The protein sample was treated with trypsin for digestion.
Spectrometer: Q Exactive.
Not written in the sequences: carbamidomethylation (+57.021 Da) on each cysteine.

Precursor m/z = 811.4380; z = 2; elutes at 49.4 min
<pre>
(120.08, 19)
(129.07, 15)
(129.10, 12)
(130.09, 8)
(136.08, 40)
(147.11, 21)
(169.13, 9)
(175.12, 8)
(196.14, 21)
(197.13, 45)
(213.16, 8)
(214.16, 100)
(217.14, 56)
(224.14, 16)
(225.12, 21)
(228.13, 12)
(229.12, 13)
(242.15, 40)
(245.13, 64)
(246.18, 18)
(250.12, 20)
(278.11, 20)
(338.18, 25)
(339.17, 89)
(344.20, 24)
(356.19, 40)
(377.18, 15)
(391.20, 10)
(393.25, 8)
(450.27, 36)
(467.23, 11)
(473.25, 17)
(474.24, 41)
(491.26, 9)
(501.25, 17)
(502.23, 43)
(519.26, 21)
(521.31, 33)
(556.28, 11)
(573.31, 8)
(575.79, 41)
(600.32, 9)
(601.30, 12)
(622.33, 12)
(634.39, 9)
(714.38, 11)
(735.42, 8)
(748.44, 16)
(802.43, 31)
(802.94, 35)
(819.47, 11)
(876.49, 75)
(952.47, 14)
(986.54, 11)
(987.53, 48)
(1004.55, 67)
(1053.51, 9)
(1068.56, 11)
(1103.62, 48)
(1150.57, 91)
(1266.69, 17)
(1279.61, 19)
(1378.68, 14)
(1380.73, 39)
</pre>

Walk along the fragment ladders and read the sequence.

The 2+ precursor at m/z 811.4380 corresponds to a neutral mass of 1620.861 Da.

y series read C-terminus first; origin at water plus a proton (19.018):
y1 147.11: +128.09 = K
y2 246.18: +99.07 = V
y3 393.25: +147.07 = F
y4 450.27: +57.02 = G
y5 521.31: +71.04 = A
y6 634.39: +113.08 = L/I
y7 748.44: +114.05 = N
y8 819.47: +71.03 = A
y9 876.49: +57.02 = G
y10 1004.55: +128.06 = Q
y11 1103.62: +99.07 = V
y12 1266.69: +163.07 = Y
y13 1380.73: +114.04 = N
Gap from the last y ion to MH+: 241.14 = a gap that may be L/I + Q (this step gives no order)

The b-ion series, read from the N-terminus, with a start of 1.007 (one proton):
b2 242.15: +241.14 = a gap that may be L/I + Q (this step gives no order)
b3 356.19: +114.04 = N
b4 519.26: +163.07 = Y

Reading, N- to C-terminus: [241.14 Da]NYVQGANLAGFVK (unresolved stretches are given as masses). Read L as L or I.

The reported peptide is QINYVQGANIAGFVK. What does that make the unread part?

241.14: QI, 241.143 by calculation
The peptide's calculated mass is 1620.862 Da.

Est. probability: 99%
Annotated peaks:
120.08  Imm-F
129.07  internal-GA
129.10  y1-H2O
130.09  y1-NH3
136.08  Imm-Y
147.11  y1
214.16  a2
224.14  b2-H2O
225.12  b2-NH3
228.13  internal-IN
242.15  b2
246.18  y2
250.12  internal-NY-CO
278.11  internal-NY
338.18  b3-H2O
339.17  b3-NH3
356.19  b3
377.18  internal-NYV
391.20  internal-INY
393.25  y3
450.27  y4
491.26  a4
501.25  b4-H2O
502.23  b4-NH3
519.26  b4
521.31  y5
600.32  b5-H2O
601.30  b5-NH3
634.39  y6
748.44  y7
802.43  p-H2O 2+
802.94  p-H2O 2+ isotope
819.47  y8
876.49  y9
987.53  y10-NH3
1004.55  y10
1103.62  y11
1266.69  y12
1380.73  y13